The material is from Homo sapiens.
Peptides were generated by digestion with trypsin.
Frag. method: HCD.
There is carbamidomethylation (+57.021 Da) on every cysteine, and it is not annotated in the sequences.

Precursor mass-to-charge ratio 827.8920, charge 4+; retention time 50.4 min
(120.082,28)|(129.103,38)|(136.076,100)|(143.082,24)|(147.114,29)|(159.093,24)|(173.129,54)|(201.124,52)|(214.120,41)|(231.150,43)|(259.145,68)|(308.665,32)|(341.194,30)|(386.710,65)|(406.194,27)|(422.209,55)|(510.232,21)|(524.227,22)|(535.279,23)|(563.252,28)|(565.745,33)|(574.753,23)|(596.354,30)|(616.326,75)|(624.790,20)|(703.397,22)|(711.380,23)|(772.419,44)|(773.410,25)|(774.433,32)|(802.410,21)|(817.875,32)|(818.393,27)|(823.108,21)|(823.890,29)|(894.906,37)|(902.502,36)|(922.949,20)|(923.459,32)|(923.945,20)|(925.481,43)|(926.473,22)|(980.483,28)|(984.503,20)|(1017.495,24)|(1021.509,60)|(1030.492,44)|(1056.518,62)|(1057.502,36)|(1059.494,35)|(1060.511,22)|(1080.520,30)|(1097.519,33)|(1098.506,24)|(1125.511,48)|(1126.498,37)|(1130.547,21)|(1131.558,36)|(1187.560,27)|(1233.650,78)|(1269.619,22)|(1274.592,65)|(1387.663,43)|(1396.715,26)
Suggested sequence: [+42.0106]-M[+15.9949]MVDKDGDVTVTNDGATILSMMDVDHQIAK
Confidence: 55%
Lower-ranked matches: [+42.0106]-MM[+15.9949]VDKDGDVTVTNDGATILSMMDVDHQIAK 35%
Source protein: T-complex protein 1 subunit epsilon (CCT5, P48643); Position in protein: 60-89; Species: Homo sapiens; Observed mass: 3307.539 Da
Interpreted peaks, assuming the first: 129.103 -> y1-H2O, 147.114 -> y1, 201.124 -> y2-NH3, 596.354 -> y5, 711.380 -> y6, 922.949 -> y17^2+, 923.459 -> y17^2+ 13C, 925.481 -> y8, 1030.492 -> y19^2+, 1056.518 -> y9, 1130.547 -> y21^2+, 1187.560 -> y10, 1274.592 -> y11, 1387.663 -> y12